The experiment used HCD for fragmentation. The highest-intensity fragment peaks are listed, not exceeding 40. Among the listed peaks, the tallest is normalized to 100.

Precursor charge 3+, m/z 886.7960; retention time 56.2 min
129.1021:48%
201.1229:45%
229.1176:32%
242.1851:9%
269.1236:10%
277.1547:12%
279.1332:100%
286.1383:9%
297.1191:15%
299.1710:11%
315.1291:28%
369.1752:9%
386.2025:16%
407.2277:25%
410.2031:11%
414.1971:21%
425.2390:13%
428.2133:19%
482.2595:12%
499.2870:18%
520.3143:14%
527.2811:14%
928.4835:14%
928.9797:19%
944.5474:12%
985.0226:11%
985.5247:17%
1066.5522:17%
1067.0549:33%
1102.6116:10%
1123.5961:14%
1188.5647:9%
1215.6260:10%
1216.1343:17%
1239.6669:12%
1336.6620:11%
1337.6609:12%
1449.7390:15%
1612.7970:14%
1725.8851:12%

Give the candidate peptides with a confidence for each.
VEGGAIYLSGIDMIHGTPVLDIKPY
Reliability: very strong, 99%

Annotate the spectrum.
ion	m/z
a2	201.12
b2	229.12
int. IK	242.19
int. IY	277.15
y2	279.13
b3	286.14
int. GGAI	299.17
int. EGGA	315.13
a5	386.20
y3	407.23
b5	414.20
int. PVLD	425.24
a6	499.29
y4	520.31
b6	527.28
y17^2+	928.48
y17^2+ isotope	928.98
y8	944.55
y18^2+	985.02
y18^2+ isotope	985.52
y19^2+	1066.55
y19^2+ isotope	1067.05
y10	1102.61
y23^2+	1215.63
y23^2+ isotope	1216.13
y11	1239.67

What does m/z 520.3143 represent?
What appears at m/z 520.3143 is y4, namely the last 4 residues (IKPY), charge 1+.

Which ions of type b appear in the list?
b2, b3, b5 and b6.

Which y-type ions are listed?
y2, y3, y4, y8, y10, y11, y17, y18, y19 and y23.